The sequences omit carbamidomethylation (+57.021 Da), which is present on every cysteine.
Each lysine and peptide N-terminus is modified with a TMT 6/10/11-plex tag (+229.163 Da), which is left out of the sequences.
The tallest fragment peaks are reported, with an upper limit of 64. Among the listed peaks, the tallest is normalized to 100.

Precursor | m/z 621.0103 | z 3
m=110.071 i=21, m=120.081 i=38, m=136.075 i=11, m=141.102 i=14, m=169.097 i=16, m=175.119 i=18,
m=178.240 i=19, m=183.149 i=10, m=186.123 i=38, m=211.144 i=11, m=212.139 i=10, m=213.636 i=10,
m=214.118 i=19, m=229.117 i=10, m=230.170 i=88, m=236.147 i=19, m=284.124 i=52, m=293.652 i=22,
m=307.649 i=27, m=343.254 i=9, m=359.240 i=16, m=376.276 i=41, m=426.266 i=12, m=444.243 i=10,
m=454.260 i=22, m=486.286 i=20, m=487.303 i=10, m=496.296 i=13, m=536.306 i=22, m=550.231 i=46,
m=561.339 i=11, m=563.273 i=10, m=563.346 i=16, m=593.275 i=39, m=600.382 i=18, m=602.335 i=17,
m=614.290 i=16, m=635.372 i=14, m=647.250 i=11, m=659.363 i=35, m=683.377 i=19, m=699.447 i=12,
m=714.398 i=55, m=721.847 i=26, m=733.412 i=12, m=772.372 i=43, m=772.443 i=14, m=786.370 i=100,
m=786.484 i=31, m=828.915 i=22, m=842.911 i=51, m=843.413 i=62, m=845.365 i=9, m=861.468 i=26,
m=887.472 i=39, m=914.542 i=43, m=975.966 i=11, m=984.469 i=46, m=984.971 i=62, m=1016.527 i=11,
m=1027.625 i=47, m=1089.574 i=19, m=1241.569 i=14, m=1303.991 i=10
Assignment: QQIDFLDIYHALR - 99%
Mass error: -0.3 ppm
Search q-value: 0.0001
Residues the ladder does not order: Q1-Q2, I3-D4, A11-L12
Peaks accounted for:
175.119 → y1
359.240 → y3
496.296 → y4
659.363 → y5
772.443 → y6
887.472 → y7
444.243 → y7++
486.286 → b2
714.398 → b4
861.468 → b5
1089.574 → b7
110.071 → immonium H
120.081 → immonium F
136.075 → immonium Y
230.170 → whole tag

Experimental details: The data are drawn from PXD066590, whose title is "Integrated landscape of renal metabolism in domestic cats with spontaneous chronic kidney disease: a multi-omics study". The origin of the sample is Felis catus. Sample details: material: kidney medulla. Proteolysis: trypsin. Which instrument? Orbitrap Fusion Lumos.